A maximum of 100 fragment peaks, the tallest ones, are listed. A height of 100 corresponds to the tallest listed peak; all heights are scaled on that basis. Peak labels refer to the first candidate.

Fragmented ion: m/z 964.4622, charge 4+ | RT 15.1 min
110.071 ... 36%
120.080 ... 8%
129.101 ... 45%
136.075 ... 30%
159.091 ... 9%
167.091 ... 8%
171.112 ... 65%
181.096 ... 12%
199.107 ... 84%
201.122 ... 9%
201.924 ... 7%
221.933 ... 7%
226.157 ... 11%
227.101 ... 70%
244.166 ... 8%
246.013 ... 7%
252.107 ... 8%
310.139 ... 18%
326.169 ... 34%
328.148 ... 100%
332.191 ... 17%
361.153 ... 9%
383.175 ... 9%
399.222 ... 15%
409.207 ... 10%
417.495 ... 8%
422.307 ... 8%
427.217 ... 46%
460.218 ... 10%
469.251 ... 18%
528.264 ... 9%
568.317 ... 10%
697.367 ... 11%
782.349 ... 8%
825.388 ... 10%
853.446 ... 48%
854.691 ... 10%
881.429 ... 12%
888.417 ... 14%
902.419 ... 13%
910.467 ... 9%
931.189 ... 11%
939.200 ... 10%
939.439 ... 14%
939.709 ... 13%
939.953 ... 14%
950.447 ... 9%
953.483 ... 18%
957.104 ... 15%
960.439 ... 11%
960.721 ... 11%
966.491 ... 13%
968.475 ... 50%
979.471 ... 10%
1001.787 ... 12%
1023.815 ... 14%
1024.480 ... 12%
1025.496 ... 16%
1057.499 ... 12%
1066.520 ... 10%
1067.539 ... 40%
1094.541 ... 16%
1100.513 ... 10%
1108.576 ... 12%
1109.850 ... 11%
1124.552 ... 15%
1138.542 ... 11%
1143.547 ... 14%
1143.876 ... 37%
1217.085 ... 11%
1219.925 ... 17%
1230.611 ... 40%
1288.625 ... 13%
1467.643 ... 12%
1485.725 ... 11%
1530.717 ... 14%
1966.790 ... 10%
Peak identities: 110.071 immonium H | 120.080 immonium F | 129.101 y1-18 | 136.075 immonium Y | 159.091 immonium W | 171.112 a2 | 181.096 b2-18 | 199.107 b2 | 201.122 y2-17 | 227.101 internal PE | 252.107 internal HN | 310.139 b3-18 | 326.169 internal PEV | 328.148 b3 | 332.191 y3 | 361.153 internal VTC[Carbamidomethyl] | 399.222 a4 | 409.207 b4-18 | 427.217 b4 | 460.218 internal VTC[Carbamidomethyl]V | 469.251 y4 | 528.264 b5 | 568.317 y5 | 697.367 y6 | 853.446 y8 | 939.200 y32(4+) | 968.475 y9 | 1067.539 y10 | 1094.541 y18(2+) | 1100.513 b10 | 1109.850 y28(3+) | 1143.547 y29(3+) | 1143.876 y29(3+) 13C | 1230.611 y11
Peptide matches:
1. TPEVTC[Carbamidomethyl]VVVDVSHEDPEVQFK[Carbamyl]WYVDGVEVHNAK | 90%
Matched intensity: 66%; Protein: Immunoglobulin heavy constant gamma 3 (IGHG3, P01860); Residues: 186-218

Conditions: Sample origin: Homo sapiens. Synthetic kallikrein peptides and digested biological samples (seminal plasma, sweat) analysed on Q Exactive Plus; KLK4 immunoenrichment of seminal plasma. Digestion was done with trypsin. Spectra were acquired by HCD fragmentation.